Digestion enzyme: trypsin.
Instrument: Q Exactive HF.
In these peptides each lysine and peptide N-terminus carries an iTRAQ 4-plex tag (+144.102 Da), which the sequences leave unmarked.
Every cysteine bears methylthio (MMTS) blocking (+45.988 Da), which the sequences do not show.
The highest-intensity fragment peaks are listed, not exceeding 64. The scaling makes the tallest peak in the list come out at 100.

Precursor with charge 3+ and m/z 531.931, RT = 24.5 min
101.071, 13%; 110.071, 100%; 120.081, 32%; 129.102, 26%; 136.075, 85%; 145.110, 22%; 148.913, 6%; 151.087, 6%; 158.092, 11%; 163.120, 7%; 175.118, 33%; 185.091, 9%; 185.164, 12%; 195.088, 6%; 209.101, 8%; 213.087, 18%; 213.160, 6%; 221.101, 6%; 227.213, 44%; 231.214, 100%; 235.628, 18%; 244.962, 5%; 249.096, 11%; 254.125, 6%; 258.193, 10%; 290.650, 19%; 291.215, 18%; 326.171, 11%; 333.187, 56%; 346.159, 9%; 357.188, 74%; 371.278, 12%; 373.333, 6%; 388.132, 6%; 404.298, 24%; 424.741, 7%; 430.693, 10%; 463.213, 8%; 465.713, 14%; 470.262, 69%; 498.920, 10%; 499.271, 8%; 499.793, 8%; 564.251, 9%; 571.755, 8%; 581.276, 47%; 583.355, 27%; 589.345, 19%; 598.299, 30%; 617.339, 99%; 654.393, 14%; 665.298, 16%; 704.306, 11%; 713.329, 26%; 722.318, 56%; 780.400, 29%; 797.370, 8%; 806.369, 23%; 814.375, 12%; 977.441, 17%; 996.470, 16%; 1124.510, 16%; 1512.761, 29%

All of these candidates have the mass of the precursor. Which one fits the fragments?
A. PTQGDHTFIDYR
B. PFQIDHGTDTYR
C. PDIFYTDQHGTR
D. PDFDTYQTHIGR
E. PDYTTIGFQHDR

Choose C, PDIFYTDQHGTR. b and y ion matches: 2 for A, 1 for B, 12 for C, 2 for D and 2 for E.

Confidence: 0.99
Fragment annotation: 101.07 imm Q, 110.07 imm H, 120.08 imm F, 136.08 imm Y, 145.11 whole tag, 158.09 y(1)-NH3+, 175.12 y(1)+, 195.09 int HG, 235.63 y(4)++, 290.65 y(5)-H2O++, 333.19 y(3)+, 357.19 b(2)+, 581.28 y(5)-NH3+, 589.35 a(4)+, 598.30 y(5)+, 617.34 b(4)+, 713.33 y(6)+, 780.40 b(5)+, 814.38 y(7)+, 977.44 y(8)+, 996.47 b(7)+, 1124.51 y(9)+